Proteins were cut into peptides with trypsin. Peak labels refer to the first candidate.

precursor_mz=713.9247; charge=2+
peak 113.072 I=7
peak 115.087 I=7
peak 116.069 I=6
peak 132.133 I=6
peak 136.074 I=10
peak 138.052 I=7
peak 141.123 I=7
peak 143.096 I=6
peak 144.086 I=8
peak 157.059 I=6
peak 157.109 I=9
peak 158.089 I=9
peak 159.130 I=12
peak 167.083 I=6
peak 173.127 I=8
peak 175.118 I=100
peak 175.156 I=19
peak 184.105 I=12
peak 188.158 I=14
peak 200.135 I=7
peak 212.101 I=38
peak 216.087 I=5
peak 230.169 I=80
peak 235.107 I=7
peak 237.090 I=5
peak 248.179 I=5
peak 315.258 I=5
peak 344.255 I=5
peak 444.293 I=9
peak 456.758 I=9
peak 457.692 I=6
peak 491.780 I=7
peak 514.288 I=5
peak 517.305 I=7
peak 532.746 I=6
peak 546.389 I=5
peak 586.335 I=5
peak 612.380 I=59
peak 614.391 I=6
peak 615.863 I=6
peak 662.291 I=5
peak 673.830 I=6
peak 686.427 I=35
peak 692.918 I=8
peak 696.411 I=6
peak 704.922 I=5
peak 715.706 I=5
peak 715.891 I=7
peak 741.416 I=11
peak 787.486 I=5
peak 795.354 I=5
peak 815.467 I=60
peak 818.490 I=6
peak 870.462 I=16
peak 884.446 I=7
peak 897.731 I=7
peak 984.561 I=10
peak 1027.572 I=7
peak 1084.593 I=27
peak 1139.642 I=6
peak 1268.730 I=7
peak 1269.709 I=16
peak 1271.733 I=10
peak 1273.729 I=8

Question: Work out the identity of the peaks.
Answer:
mz,ion
175.118,y1 +R
612.380,y5
741.416,y6 +E
870.462,y7 +E
1084.593,y9 +TI
444.293,b2 +(+229.16)-LT
686.427,b4 +IE
815.467,b5 +E
1139.642,b8 +PNL
158.089,y1-NH3
315.258,a1
704.922,precursor-H2O^2
184.105,internal-PN-CO
212.101,internal-PN
230.169,intact tag

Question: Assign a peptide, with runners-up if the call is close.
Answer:
- (+229.16)-LTIEEPNLIR [0.99]